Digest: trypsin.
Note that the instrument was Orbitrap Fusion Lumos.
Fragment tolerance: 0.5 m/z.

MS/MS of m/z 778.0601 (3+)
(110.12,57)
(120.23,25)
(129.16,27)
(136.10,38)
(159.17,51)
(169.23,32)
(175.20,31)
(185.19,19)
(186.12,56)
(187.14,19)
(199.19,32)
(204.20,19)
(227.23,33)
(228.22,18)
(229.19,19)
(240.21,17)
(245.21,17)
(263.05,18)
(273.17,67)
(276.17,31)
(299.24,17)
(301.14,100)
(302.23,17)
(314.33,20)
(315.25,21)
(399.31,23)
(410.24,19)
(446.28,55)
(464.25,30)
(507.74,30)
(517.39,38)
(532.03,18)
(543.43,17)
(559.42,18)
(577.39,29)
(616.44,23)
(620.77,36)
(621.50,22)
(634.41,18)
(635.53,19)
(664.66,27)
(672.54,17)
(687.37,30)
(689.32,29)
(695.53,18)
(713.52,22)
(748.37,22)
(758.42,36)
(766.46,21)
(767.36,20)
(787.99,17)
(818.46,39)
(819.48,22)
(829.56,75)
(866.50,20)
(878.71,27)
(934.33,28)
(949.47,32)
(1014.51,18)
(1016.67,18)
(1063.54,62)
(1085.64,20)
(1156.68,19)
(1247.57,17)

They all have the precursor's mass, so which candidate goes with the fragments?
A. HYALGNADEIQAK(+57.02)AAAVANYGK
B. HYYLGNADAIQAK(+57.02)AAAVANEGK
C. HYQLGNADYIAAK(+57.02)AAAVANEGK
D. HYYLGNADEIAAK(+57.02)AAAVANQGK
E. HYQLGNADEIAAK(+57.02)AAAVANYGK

Best fit: D

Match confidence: good, 90%
Assigned peaks:
301.14	b2
829.56	y9
273.17	a2
1063.54	b9
110.12	imm(H)
186.12	y2-18
446.28	y4
517.39	y5
136.10	imm(Y)
758.42	y8
464.25	b3
687.37	y7
577.39	b4
934.33	b8
129.16	y1-18
878.71	y18^2
616.44	y6
748.37	b6
315.25	y3-17
1085.64	y11
314.33	y3-18
204.20	y2
635.53	y13^2
1156.68	y12
410.24	b7^2
1014.51	y10
1016.67	y20^2
634.41	b5
1247.57	b11
787.99	b14^2
543.43	y11^2